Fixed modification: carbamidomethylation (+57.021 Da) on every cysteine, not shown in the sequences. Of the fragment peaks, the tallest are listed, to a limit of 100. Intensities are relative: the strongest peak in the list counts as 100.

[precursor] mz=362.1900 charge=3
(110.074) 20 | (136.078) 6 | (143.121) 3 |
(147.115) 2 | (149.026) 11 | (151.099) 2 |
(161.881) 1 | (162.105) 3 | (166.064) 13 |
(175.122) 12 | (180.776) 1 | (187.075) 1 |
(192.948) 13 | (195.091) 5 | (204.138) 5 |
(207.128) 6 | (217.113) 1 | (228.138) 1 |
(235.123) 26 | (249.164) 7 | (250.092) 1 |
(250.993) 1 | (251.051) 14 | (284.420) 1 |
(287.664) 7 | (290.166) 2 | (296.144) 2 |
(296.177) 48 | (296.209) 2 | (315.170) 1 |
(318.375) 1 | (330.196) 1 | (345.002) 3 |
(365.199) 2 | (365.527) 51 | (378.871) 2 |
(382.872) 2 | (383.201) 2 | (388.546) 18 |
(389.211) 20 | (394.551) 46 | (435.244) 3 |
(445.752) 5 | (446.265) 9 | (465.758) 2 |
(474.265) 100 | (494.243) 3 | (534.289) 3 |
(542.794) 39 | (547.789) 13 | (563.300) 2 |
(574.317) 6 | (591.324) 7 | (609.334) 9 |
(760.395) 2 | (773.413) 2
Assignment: HGLGEPYRR
P(correct): 0.90
PTMs: none | Formula: C47H73N17O13 | Share of listed intensity explained: 49% | Taxon: Homo sapiens | Precursor neutral mass: 1083.548 Da | Residues the ladder does not order: P6-R8
Assignments: 110.074 = H immonium | 136.078 = Y immonium | 175.122 = y1 | 187.075 = internal GE | 195.091 = b2 | 228.138 = internal GLG | 287.664 = y4-NH3++ | 290.166 = b3-H2O | 296.177 = y4++ | 365.199 = b4 | 389.211 = y6++ | 445.752 = y7++ | 474.265 = y8++ | 494.243 = b5 | 542.794 = precursor++ | 574.317 = y4-NH3 | 760.395 = y6-NH3

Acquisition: Sample: Homo sapiens. Frag. method: HCD.